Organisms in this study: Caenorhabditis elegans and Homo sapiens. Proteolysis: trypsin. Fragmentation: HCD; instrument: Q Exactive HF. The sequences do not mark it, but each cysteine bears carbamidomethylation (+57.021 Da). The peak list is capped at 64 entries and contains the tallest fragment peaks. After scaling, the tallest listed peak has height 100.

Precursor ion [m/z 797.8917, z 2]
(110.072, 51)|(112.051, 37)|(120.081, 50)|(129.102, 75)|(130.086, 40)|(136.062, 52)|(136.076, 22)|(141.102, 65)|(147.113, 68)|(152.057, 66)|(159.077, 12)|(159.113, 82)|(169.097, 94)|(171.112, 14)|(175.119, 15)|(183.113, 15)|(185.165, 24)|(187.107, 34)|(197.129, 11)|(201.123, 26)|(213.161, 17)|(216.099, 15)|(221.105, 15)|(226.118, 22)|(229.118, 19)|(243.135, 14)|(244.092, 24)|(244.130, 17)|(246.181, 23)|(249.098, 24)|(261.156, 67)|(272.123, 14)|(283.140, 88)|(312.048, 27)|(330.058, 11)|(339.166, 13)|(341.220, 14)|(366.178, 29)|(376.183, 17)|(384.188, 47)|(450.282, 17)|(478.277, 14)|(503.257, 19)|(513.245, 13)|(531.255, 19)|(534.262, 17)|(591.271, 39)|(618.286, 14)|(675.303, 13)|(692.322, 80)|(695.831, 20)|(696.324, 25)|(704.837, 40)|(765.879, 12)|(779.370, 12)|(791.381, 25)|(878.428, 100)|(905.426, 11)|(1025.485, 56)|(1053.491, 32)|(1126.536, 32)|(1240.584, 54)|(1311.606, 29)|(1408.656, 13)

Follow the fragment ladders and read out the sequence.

The precursor, m/z 797.8917 with charge state 2+, has neutral mass 1593.769 Da.

y series, C-terminal residue first, counted from water plus a proton (19.018):
y1 147.113: +128.095 = K
y2 261.156: +114.043 = N
y3 376.183: +115.027 = D
y5 534.262: +158.079 = perhaps A + S, or G + T (order unknown)
y6 591.271: +57.009 = G
y7 692.322: +101.051 = T
y8 791.381: +99.059 = V
y9 878.428: +87.047 = S
y10 1025.485: +147.057 = F
y11 1126.536: +101.051 = T
y12 1240.584: +114.048 = N
y13 1311.606: +71.022 = A
y14 1408.656: +97.050 = P
Step from the last y ion to MH+: 186.12 = perhaps S + V (order unknown)

Putting the steps together: {186.12}PANTFSVTG{158.079}DNK. This is not a full sequence.

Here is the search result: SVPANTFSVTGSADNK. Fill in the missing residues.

186.12 = SV (calculated 186.100)
158.079 = SA (calculated 158.069)
The peptide's calculated mass is 1593.763 Da.

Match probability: 0.99
Fragment annotation: [(147.113, "y1"), (261.156, "y2"), (376.183, "y3"), (534.262, "y5"), (591.271, "y6"), (692.322, "y7"), (791.381, "y8"), (878.428, "y9"), (1025.485, "y10"), (513.245, "y10(2+)"), (1126.536, "y11"), (1240.584, "y12"), (1311.606, "y13"), (1408.656, "y14"), (704.837, "y14(2+)"), (187.107, "b2"), (129.102, "y1-H2O"), (130.086, "y1-NH3"), (244.130, "y2-NH3"), (675.303, "y7-NH3"), (695.831, "y14-H2O(2+)"), (696.324, "y14-NH3(2+)"), (169.097, "b2-H2O"), (159.113, "a2"), (159.077, "internal TG"), (183.113, "internal VT-H2O"), (197.129, "internal VP"), (201.123, "internal VT"), (216.099, "internal NT"), (283.140, "internal PAN"), (384.188, "internal PANT"), (531.255, "internal PANTF"), (618.286, "internal PANTFS"), (120.081, "Imm-F")]